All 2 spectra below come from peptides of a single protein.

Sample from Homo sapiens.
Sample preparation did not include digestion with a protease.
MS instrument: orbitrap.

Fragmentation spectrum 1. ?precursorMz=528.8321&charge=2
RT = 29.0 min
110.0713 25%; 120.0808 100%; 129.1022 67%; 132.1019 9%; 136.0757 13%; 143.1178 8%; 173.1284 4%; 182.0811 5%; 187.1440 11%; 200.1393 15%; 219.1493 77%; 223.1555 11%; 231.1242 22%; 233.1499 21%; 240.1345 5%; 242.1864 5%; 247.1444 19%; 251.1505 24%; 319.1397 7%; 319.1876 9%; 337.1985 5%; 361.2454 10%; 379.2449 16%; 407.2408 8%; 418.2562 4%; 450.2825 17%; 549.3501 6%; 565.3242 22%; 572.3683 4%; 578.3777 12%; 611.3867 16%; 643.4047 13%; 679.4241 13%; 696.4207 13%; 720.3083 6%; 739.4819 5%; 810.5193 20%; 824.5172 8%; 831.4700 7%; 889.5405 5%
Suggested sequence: FVAKHLKTI
How sure: 0.99
Lower-ranked matches: n/a
Interpreted peaks:
y1+: 132.1019
y2+: 233.1499
y3+: 361.2454
y5+: 611.3867
y6+: 739.4819
y7+: 810.5193
b2+: 247.1444
b6+: 696.4207
b7+: 824.5172
b5-H2O+: 565.3242
a2+: 219.1493
internal AK: 200.1393
internal HL-CO: 223.1555
internal LK: 242.1864
internal HL: 251.1505
internal AKH: 337.1985
internal KHL: 379.2449
internal AKHL: 450.2825
immonium H: 110.0713
immonium F: 120.0808

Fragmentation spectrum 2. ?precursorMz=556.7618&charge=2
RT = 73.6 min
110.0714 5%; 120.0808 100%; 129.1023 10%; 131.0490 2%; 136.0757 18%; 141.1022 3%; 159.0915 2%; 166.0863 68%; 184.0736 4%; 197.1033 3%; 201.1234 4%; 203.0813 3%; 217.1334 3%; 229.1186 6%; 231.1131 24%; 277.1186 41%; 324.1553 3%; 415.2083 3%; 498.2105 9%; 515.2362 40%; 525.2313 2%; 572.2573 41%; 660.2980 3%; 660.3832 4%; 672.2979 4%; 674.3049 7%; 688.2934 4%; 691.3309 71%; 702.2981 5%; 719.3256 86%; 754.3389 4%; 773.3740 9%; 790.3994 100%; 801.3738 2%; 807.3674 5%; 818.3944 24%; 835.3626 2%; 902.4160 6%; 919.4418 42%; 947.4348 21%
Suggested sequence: RGWDGFVEF
How sure: 0.99
Lower-ranked matches: n/a
Interpreted peaks:
y1+: 166.0863
b4+: 515.2362
b5+: 572.2573
b6+: 719.3256
b7+: 818.3944
b8+: 947.4348
y2-H2O+: 277.1186
b2-NH3+: 197.1033
b4-NH3+: 498.2105
b6-NH3+: 702.2981
b7-NH3+: 801.3738
a6+: 691.3309
a7+: 790.3994
a8+: 919.4418
internal VE-CO: 201.1234
internal VE: 229.1186
immonium F: 120.0808
immonium W: 159.0915

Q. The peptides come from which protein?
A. Induced myeloid leukemia cell differentiation protein Mcl-1 (MCL1, Q07820).

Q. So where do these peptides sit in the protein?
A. FVAKHLKTI (273-281), RGWDGFVEF (310-318).

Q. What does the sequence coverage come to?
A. Of 350 residues, they cover 18 (5%).